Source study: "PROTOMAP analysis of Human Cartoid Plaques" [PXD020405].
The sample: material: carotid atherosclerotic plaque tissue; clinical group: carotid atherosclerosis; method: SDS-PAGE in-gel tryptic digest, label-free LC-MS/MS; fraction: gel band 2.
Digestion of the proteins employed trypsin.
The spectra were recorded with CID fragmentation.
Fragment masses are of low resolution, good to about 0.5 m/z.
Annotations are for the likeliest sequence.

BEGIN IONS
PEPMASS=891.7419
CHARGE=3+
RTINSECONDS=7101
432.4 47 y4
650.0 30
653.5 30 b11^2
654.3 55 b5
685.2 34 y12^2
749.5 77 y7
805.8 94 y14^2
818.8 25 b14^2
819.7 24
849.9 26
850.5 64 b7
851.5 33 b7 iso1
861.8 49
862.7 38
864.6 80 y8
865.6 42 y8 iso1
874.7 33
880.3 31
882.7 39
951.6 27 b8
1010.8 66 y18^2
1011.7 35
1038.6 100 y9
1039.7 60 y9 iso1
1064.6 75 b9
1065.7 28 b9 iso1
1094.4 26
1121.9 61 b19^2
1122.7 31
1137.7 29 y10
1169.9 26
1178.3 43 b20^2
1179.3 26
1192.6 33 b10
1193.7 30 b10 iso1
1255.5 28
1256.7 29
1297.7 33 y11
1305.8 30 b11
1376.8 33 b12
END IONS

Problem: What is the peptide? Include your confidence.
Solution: SC[Carbamidomethyl]YQDPVTLQLAC[Carbamidomethyl]VC[Propionamide]DPGYIGSR
Confidence: good

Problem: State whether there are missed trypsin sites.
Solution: There are none.